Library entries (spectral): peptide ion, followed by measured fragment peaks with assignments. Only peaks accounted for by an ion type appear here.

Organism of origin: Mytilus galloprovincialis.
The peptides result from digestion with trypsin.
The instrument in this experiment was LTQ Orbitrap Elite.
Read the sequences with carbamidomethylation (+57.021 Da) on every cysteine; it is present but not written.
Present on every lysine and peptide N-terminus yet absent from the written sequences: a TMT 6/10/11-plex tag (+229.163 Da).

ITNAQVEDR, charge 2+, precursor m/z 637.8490
1100.566[34.6] [b8]
985.547[9.5] [b7]
932.445[81.4] [y8]
856.504[20.2] [b6]
831.395[14.9] [y7]
757.442[72.8] [b5]
729.445[11.1] [a5]
717.350[15.0] [y6]
646.312[9.1] [y5]
629.382[43.6] [b4]
601.386[15.9] [a4]
558.346[57.0] [b3]
518.255[5.0] [y4]
444.301[15.0] [b2]
419.187[7.1] [y3]
415.194[9.3] [internal-TNAQ]
343.255[28.4] [b1]
315.261[17.7] [a1]
290.146[39.3] [y2]
287.135[8.0] [internal-TNA]
273.119[12.2] [y2-NH3]
230.170[100.0] [whole tag]
175.119[85.3] [y1]
158.092[11.2] [y1-NH3]
112.087[11.0] [imm. R-NH3]
102.055[6.2] [imm. E]
101.071[11.6] [imm. Q]
ID confidence: confident

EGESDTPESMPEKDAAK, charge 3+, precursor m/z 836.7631
1292.554[24.6] [b10]
1264.554[9.6] [a10]
1216.732[74.9] [y7]
1161.504[35.6] [b9]
1143.499[8.8] [b9-H2O]
1074.486[11.5] [b8]
848.383[73.3] [b6]
830.368[9.5] [b6-H2O]
820.385[6.9] [a6]
770.430[6.0] [internal-PEKDA]
747.335[100.0] [b5]
633.376[18.1] [y4]
632.308[8.8] [b4]
545.275[20.5] [b3]
518.351[48.9] [y3]
517.283[7.0] [a3]
447.313[7.1] [y2]
376.275[13.4] [y1]
359.213[12.7] [b1]
331.218[9.1] [a1]
314.135[6.7] [internal-DTP]
230.170[66.8] [whole tag]
ID confidence: confident

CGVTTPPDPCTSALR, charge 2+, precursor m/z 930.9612
1471.709[3.7] [y14]
1414.697[1.2] [y13]
1315.638[5.3] [y12]
1214.582[2.6] [y11]
1113.537[15.7] [y10]
1096.512[4.8] [y10-NH3]
1057.519[16.0] [b8]
1016.478[2.0] [y9]
804.403[100.0] [y7]
787.380[5.9] [y7-NH3]
786.392[3.1] [y7-H2O]
748.386[17.7] [b5]
730.375[5.3] [b5-H2O]
720.392[5.5] [a5]
647.339[15.1] [b4]
630.290[1.2] [internal-PCTSAL]
629.326[1.5] [b4-H2O]
619.344[2.1] [a4]
546.291[10.5] [b3]
518.297[7.9] [a3]
517.207[1.3] [internal-PCTSA]
447.223[9.2] [b2]
419.227[1.1] [a2]
390.201[5.0] [b1]
362.206[5.3] [a1]
359.240[1.3] [y3]
359.139[1.4] [internal-PCT]
310.139[3.7] [internal-PPD]
271.177[1.1] [y2-NH3]
258.091[2.9] [internal-PC]
230.170[8.9] [whole tag]
175.119[5.4] [y1]
ID confidence: confident